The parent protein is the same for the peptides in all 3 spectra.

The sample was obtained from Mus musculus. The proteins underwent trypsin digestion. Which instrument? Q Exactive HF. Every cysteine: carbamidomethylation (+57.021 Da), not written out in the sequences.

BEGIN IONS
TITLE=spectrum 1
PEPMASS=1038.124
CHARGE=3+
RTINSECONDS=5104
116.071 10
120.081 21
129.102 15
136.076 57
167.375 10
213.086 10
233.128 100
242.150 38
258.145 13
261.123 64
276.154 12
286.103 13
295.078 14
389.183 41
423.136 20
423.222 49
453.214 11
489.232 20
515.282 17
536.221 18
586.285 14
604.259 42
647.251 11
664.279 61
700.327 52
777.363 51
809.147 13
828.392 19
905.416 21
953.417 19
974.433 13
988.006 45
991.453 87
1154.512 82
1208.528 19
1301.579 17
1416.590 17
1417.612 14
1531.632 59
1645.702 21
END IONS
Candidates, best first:
1. IQM(ox)M(ox)QLQSTDPYLDDFYYQNYFEK | very strong, 99%
Peaks accounted for: 120.081 (imm F), 129.102 (y1-H2O), 136.076 (imm Y), 213.086 (int. DP), 233.128 (int. PY-CO), 242.150 (b2), 258.145 (y2-H2O), 261.123 (int. PY), 276.154 (y2), 295.078 (int. M(ox)M(ox)), 389.183 (b3), 423.136 (int. QM(ox)M(ox)), 423.222 (y3), 489.232 (int. DPYL), 536.221 (b4), 586.285 (y4), 604.259 (int. PYLDD), 647.251 (b5-NH3), 664.279 (b5), 700.327 (y5), 777.363 (b6), 828.392 (y6), 905.416 (b7), 974.433 (b8-H2O), 991.453 (y7), 1154.512 (y8), 1208.528 (b10), 1301.579 (y9), 1416.590 (y10), 1531.632 (y11)

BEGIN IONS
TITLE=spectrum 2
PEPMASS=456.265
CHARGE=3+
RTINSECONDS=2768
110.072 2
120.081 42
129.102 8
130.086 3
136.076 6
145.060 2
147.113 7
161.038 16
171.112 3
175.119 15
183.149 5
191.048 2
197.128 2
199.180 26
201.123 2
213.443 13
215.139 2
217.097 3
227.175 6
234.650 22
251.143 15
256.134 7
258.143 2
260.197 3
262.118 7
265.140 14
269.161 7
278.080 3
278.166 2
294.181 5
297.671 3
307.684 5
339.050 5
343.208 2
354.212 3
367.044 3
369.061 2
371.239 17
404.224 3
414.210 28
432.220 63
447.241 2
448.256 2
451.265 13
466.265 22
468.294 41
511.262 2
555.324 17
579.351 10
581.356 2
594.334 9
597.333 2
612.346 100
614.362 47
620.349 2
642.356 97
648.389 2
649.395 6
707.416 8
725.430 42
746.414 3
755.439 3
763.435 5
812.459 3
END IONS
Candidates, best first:
1. RSTSPIIGSPPVR | very strong, 99%
Peaks accounted for: 145.060 (int. GS), 171.112 (int. IG), 175.119 (y1), 197.128 (int. PV), 199.180 (int. II-CO), 227.175 (int. II), 234.650 (y4++), 256.134 (b5-H2O++), 258.143 (int. IGS), 265.140 (b5++), 269.161 (y5-H2O++), 278.166 (y5++), 294.181 (int. PPV), 297.671 (y6-H2O++), 354.212 (y3-NH3), 371.239 (y3), 404.224 (a4), 414.210 (b4-H2O), 432.220 (b4), 451.265 (y4-NH3), 468.294 (y4), 511.262 (b5-H2O), 555.324 (y5), 594.334 (y6-H2O), 597.333 (y12-NH3++), 612.346 (y6), 614.362 (a6), 642.356 (b6), 707.416 (y7-H2O), 725.430 (y7), 755.439 (b7), 812.459 (b8)

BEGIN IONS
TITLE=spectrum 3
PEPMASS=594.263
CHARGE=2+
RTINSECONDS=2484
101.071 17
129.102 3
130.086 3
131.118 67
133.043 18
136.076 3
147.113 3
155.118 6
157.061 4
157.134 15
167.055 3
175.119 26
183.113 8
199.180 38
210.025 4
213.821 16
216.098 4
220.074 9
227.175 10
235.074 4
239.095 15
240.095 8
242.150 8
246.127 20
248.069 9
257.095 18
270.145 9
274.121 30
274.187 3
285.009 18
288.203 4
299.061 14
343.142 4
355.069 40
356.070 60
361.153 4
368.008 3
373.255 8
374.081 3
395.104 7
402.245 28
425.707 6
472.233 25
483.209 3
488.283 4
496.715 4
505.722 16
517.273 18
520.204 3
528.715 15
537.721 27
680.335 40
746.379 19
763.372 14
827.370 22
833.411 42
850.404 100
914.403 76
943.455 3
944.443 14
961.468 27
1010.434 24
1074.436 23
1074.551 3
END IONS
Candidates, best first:
1. ICSM(ox)YDNLR | very strong, 99%
Peaks accounted for: 133.043 (imm C(cam)), 136.076 (imm Y), 175.119 (y1), 246.127 (a2), 274.121 (b2), 288.203 (y2), 343.142 (b3-H2O), 361.153 (b3), 395.104 (int. CSM(ox)), 402.245 (y3), 505.722 (y8-CH4SO++), 517.273 (y4), 528.715 (y8-H2O++), 537.721 (y8++), 680.335 (y5), 763.372 (y6-CH4SO), 827.370 (y6), 850.404 (y7-CH4SO), 914.403 (y7), 1010.434 (y8-CH4SO), 1074.436 (y8)

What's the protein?
Protein PAT1 homolog 1 (Patl1, Q3TC46).

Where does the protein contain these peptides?
RSTSPIIGSPPVR (176-188), IQMMQLQSTDPYLDDFYYQNYFEK (416-439), ICSMYDNLR (562-570).

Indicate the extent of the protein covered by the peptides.
6%, that is 46 of 770 residues.